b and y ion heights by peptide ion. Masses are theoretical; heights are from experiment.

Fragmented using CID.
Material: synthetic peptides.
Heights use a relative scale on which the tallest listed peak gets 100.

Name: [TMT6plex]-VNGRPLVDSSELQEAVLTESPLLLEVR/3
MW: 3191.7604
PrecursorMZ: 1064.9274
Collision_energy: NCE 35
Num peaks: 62
315.203 1 y5++
329.239 2 b1+
377.232 3 b5++
403.230 2 y3+
433.774 1 b6++
443.282 2 b2+
483.308 3 b7++
500.303 1 b3+
516.314 3 y4+
528.308 1 y9++
540.822 31 b8++
584.338 1 b9++
629.398 5 y5+
656.404 2 b4+
684.909 3 y12++
692.375 12 b11++
720.427 2 y13++
742.482 2 y6+
748.917 12 b12++
753.457 2 b5+
784.948 5 y14++
812.946 27 b13++
839.535 28 y7+
848.978 6 y15++
866.541 5 b6+
877.468 52 b14++
905.520 4 y16++
912.986 50 b15++
926.567 38 y8+
962.521 100 b16++
965.609 5 b7+
970.041 7 y17++
1013.557 12 y18++
1019.063 82 b17++
1069.586 2 b18++
1080.636 8 b8+
1114.586 2 y20++
1134.108 31 b19++
1156.657 52 y10+
1177.624 28 b20++
1220.663 3 y22++
1226.150 3 b21++
1254.700 4 b10+
1269.741 44 y11+
1282.692 7 b22++
1339.234 6 b23++
1347.240 3 y24++
1368.810 20 y12+
1375.750 5 y25++
1383.743 3 b11+
1395.776 6 b24++
1432.772 8 y26++
1439.847 10 y13+
1460.297 15 b25++
1496.827 7 b12+
1509.832 7 b26++
1568.889 6 y14+
1624.886 2 b13+
1696.948 2 y15+
1753.928 6 b14+
1810.032 1 y16+
1924.034 2 b16+

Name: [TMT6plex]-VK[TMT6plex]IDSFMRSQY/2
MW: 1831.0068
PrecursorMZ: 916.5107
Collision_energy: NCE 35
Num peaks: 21
329.239 7 b1+
501.323 3 b5++
553.273 3 y4+
573.766 3 y9++
574.858 7 b6++
640.378 9 b7++
684.313 12 y5+
686.497 57 b2+
718.428 41 b8++
752.395 26 y10++
761.944 19 b9++
799.581 31 b3+
825.974 100 b10++
831.382 9 y6+
918.414 10 y7+
1001.640 5 b5+
1033.441 20 y8+
1146.525 14 y9+
1148.708 8 b6+
1279.748 8 b7+
1503.783 15 y10+

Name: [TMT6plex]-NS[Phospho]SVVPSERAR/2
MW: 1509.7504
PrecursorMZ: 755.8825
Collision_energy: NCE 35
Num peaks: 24
246.156 3 y2+
309.670 2 y5++
344.213 10 b1+
358.196 4 y6++
402.257 9 y3+
457.264 4 y8++
500.780 4 y9++
511.211 5 b2+
531.300 3 y4+
584.280 4 y10++
598.244 3 b3+
618.332 3 y5+
633.308 2 b9++
668.827 8 b10++
697.312 100 b4+
715.385 82 y6+
796.380 44 b5+
814.453 12 y7+
913.521 5 y8+
1000.553 10 y9+
1109.508 4 b8+
1167.552 6 y10+
1265.609 2 b9+
1336.646 8 b10+

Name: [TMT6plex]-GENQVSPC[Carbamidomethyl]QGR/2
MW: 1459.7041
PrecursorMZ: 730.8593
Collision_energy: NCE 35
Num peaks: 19
232.140 2 y2+
287.192 6 b1+
360.199 2 y3+
416.234 29 b2+
520.230 6 y4+
530.277 22 b3+
587.767 1 y10++
617.282 49 y5+
658.336 60 b4+
704.314 76 y6+
757.404 58 b5+
803.383 25 y7+
844.436 100 b6+
931.441 15 y8+
1045.484 46 y9+
1101.520 9 b8+
1174.527 3 y10+
1229.578 9 b9+
1286.600 15 b10+

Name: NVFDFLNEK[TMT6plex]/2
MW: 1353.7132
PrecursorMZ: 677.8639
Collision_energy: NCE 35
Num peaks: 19
214.119 9 b2+
361.187 16 b3+
366.726 2 y4++
376.276 66 y1+
440.260 6 y5++
476.214 15 b4+
497.774 2 y6++
505.318 30 y2+
571.308 74 y7++
619.361 100 y3+
620.842 8 y8++
623.282 21 b5+
732.445 40 y4+
736.366 30 b6+
850.409 28 b7+
879.514 28 y5+
979.452 15 b8+
994.541 31 y6+
1141.609 43 y7+

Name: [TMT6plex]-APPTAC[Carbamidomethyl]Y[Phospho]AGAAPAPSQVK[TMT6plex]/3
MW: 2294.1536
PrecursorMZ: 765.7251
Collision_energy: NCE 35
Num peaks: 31
301.207 2 b1+
302.205 1 y3++
345.721 2 y4++
376.276 27 y1+
394.247 34 y5++
429.766 1 y6++
475.344 12 y2+
478.292 67 y7++
495.313 1 b3+
513.811 19 y8++
549.329 4 y9++
577.840 4 y10++
596.361 2 b4+
603.403 6 y3+
613.359 4 y11++
667.398 5 b5+
690.435 12 y4+
787.488 26 y5+
827.428 4 b6+
850.407 2 y14++
858.525 5 y6+
955.577 100 y7+
997.984 2 y17++
1026.615 7 y8+
1070.458 8 b7+
1097.652 1 y9+
1141.495 2 b8+
1154.673 1 y10+
1269.554 8 b10+
1340.591 34 b11+
1508.681 6 b13+

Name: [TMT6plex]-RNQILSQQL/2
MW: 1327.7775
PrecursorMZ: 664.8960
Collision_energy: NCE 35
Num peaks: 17
260.160 6 y2+
371.232 13 b4++
386.271 7 b1+
388.219 1 y3+
427.774 22 b5++
471.290 9 b6++
475.251 4 y4+
500.314 6 b2+
535.319 63 b7++
588.335 4 y5+
599.349 100 b8++
628.373 15 b3+
701.419 3 y6+
741.457 26 b4+
854.541 43 b5+
941.573 15 b6+
1069.632 29 b7+

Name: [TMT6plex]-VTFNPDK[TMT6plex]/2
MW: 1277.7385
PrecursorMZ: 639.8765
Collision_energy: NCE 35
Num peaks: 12
329.239 25 b1+
376.276 100 y1+
430.286 17 b2+
491.303 4 y2+
577.355 18 b3+
588.355 54 y3+
691.398 51 b4+
702.398 23 y4+
788.450 3 b5+
849.467 17 y5+
903.477 78 b6+
950.514 44 y6+

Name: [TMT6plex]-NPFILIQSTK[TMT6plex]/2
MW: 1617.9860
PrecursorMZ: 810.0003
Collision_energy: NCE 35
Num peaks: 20
344.213 67 b1+
376.276 21 y1+
441.266 6 b2+
477.323 20 y2+
564.355 52 y3+
588.334 39 b3+
589.871 12 y8++
638.397 9 y9++
692.414 66 y4+
701.418 86 b4+
805.498 18 y5+
814.502 21 b5+
918.582 75 y6+
927.586 44 b6+
1031.666 21 y7+
1055.645 20 b7+
1142.677 8 b8+
1178.735 5 y8+
1243.725 3 b9+
1275.787 100 y9+